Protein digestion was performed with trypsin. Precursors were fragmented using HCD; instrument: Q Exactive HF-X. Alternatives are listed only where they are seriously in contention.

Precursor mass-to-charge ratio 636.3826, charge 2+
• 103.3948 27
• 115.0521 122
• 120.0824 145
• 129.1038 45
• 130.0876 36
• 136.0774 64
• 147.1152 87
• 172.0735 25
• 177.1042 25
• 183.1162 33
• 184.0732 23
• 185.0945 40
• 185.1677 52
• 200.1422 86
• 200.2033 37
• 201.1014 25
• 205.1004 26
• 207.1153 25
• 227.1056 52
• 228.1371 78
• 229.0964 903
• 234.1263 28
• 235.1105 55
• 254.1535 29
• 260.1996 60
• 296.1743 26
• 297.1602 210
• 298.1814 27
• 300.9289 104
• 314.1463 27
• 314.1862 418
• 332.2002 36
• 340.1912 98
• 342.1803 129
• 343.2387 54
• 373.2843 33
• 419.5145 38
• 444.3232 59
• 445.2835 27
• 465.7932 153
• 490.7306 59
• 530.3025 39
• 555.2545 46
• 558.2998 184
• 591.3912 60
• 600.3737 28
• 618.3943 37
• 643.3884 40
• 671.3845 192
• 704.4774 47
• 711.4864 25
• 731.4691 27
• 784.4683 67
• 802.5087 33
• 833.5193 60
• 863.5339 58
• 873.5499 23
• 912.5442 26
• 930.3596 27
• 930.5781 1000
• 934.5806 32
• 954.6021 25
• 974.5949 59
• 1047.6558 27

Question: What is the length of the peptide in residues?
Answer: Number of residues: 12.

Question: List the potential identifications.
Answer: GGNIPELFAILK (near certain)

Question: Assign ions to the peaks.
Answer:
y(1) 147.1152
y(2) 260.1996
y(3) 373.2843
y(4) 444.3232
y(5) 591.3912
y(6) 704.4774
y(7) 833.5193
y(8) 930.5781
y(8)(2+) 465.7932
b(2) 115.0521
b(3) 229.0964
b(4) 342.1803
y(1)-H2O 129.1038
y(1)-NH3 130.0876
a(3) 201.1014
a(4) 314.1862
GN internal 172.0735
NI-CO internal 200.1422
PE internal 227.1056
NI internal 228.1371
LFA internal 332.2002
IPE internal 340.1912
LFAI internal 445.2835
PELFA internal 558.2998
PELFAI internal 671.3845
immonium F 120.0824